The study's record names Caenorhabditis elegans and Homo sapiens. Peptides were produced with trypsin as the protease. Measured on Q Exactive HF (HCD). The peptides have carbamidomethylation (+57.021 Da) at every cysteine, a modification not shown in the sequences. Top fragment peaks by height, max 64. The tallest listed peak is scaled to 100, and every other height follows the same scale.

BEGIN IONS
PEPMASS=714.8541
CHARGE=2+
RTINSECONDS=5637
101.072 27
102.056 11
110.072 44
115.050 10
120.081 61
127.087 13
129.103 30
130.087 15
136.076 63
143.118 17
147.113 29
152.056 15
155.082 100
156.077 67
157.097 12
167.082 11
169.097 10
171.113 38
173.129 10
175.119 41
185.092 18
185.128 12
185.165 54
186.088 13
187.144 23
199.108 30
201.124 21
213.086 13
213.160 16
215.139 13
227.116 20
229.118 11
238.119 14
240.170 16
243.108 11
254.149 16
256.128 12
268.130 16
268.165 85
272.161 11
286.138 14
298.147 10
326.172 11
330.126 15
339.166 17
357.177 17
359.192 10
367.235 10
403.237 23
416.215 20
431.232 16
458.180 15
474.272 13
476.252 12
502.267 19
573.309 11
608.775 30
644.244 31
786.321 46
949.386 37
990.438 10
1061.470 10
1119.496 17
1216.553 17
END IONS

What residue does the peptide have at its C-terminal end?
H, that is, histidine.

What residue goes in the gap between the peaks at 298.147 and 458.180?
A difference of 160.033 is observed; it matches cysteine (C) with carbamidomethylation, residue mass 160.031.

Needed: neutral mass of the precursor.
Computed: 1427.694 Da. Method: (m/z − 1.00728) × 2.

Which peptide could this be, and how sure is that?
VIPGLYAAGECAAH (0.99)

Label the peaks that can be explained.
102.06 is immonium E | 110.07 is immonium H | 136.08 is immonium Y | 156.08 is y1 | 185.17 is a2 | 213.16 is b2 | 227.12 is y2 | 268.17 is int. IPG | 298.15 is y3 | 367.24 is b4 | 431.23 is int. PGLY | 458.18 is y4 | 502.27 is int. PGLYA | 608.78 is y12^2 | 644.24 is y6 | 786.32 is y8 | 949.39 is y9 | 1119.50 is y11 | 1216.55 is y12

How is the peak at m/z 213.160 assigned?
Peak m/z 213.160 -> b2: the first 2 residues (VI), charge 1+.

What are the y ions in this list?
y1, y2, y3, y4, y6, y8, y9, y11 and y12.